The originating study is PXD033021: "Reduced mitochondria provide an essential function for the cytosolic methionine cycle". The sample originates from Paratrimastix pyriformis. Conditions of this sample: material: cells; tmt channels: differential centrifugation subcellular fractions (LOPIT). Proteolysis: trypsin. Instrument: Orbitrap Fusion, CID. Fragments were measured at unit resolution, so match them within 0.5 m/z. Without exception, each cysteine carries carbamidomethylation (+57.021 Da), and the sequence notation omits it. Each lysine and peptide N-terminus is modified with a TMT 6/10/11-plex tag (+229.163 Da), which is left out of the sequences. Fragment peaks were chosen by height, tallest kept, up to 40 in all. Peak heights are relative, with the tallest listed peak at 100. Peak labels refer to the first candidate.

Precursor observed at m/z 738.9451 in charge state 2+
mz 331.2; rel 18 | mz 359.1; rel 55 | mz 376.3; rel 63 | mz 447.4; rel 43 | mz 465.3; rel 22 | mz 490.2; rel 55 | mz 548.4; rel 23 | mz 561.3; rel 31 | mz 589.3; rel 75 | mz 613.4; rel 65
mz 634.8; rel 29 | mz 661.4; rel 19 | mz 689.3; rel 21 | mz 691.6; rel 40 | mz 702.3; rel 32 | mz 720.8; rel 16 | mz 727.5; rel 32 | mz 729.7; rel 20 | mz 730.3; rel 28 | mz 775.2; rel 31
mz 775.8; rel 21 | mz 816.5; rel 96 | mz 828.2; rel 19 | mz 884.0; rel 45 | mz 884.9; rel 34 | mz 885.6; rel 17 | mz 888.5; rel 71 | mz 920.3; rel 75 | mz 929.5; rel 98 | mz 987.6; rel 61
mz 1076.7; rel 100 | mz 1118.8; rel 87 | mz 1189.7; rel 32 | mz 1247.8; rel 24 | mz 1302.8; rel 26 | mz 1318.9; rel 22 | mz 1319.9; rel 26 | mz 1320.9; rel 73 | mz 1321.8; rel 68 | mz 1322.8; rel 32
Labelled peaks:
1076.7: b7
929.5: b6
816.5: b5
1118.8: y9
589.3: b3
888.5: y7
987.6: y8
359.1: b1
490.2: b2
702.3: b4
1189.7: b8
561.3: a3
775.2: y6
1302.8: b9
548.4: y4
729.7: precursor-H2O^2
661.4: y5
331.2: a1
Hits:
  EMVLNLFILR - 99%
Monoisotopic mass: 1475.8737 Da
Precursor error: +1.3 ppm
Explained intensity: 53%
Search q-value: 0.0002
Observed mass: 1475.876 Da